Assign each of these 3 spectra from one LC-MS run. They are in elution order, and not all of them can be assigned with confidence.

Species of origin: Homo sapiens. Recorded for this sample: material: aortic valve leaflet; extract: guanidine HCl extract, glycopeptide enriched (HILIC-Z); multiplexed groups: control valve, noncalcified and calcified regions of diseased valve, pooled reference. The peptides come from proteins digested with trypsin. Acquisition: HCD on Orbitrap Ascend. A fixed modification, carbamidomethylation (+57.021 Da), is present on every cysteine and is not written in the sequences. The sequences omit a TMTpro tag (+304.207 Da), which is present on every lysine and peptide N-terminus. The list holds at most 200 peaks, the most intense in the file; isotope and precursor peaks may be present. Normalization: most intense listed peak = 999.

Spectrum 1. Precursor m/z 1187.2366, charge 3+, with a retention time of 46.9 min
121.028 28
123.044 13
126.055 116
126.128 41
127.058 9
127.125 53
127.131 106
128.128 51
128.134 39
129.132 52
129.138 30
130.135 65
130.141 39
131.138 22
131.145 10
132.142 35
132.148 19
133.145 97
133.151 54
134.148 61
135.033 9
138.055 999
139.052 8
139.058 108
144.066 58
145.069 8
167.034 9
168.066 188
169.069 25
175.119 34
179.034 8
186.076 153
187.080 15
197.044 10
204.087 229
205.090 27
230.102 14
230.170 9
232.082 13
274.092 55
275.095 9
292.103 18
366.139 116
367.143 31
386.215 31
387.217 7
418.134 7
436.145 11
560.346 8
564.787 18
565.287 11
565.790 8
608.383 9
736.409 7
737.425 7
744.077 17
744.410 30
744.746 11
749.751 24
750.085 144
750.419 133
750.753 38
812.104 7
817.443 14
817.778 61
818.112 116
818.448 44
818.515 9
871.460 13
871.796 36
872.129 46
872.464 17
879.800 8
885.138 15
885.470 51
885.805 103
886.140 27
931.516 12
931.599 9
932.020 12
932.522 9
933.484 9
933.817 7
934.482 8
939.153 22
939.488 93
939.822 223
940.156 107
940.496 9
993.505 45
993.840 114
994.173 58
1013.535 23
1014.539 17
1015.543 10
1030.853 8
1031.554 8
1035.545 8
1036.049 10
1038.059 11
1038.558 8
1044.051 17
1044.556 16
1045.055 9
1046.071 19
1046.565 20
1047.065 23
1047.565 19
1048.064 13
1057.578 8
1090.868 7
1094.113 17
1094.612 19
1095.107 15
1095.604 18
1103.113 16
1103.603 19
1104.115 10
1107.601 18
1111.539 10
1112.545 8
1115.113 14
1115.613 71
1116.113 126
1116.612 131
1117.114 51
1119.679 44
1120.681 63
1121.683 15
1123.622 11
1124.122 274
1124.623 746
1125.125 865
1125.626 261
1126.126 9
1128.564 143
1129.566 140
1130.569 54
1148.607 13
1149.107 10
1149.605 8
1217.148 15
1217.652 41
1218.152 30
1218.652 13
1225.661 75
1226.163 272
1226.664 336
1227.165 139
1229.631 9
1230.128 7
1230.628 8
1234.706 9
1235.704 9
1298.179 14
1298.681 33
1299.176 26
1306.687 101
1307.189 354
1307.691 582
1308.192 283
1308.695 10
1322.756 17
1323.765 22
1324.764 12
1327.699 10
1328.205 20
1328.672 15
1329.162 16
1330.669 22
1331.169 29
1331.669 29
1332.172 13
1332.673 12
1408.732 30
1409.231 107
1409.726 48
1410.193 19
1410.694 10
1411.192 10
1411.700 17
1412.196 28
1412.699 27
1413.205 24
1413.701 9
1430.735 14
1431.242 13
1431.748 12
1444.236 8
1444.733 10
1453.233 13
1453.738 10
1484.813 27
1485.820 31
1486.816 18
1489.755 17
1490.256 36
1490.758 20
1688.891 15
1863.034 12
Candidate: no reliable match

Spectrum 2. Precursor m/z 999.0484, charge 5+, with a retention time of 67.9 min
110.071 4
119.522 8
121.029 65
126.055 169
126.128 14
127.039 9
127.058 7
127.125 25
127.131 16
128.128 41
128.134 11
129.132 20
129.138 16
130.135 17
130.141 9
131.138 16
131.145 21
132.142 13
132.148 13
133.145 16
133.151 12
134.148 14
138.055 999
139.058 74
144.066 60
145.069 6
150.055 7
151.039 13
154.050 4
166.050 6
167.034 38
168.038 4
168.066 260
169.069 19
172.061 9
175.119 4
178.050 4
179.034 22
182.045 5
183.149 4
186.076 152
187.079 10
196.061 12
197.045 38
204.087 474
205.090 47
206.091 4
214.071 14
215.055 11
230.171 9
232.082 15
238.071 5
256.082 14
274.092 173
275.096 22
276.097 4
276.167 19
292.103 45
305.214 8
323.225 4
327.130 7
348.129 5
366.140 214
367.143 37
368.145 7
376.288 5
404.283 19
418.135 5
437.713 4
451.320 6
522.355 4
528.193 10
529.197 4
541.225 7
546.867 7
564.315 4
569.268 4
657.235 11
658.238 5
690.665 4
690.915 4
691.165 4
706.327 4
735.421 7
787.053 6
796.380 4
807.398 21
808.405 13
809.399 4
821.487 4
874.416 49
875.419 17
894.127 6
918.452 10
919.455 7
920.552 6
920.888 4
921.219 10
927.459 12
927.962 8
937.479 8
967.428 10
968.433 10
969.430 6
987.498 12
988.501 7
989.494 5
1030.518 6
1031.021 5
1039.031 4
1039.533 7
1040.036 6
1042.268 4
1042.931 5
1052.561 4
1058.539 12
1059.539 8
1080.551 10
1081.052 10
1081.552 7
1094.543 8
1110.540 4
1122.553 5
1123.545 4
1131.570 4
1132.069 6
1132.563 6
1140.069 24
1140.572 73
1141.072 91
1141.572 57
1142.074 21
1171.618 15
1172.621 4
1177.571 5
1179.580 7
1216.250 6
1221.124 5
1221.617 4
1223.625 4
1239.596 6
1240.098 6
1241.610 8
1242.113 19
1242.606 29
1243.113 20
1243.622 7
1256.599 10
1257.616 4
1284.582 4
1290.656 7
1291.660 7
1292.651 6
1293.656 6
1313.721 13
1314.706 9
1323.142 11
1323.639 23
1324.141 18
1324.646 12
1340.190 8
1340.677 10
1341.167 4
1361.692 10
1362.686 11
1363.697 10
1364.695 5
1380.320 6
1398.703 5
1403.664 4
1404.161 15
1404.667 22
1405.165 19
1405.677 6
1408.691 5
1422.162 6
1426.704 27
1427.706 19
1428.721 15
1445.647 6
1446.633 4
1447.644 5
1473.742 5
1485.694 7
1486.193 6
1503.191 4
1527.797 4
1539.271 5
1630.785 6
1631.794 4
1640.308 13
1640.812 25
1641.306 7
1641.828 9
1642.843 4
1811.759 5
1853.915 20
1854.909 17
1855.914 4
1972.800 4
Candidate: none found

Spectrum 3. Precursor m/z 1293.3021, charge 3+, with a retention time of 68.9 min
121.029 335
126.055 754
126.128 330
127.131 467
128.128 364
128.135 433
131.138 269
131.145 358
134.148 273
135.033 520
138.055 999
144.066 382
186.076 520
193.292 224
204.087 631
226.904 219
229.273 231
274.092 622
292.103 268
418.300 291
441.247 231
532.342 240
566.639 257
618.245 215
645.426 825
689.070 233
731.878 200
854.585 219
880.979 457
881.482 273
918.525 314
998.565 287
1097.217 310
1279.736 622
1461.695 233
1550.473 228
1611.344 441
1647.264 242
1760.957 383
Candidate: none found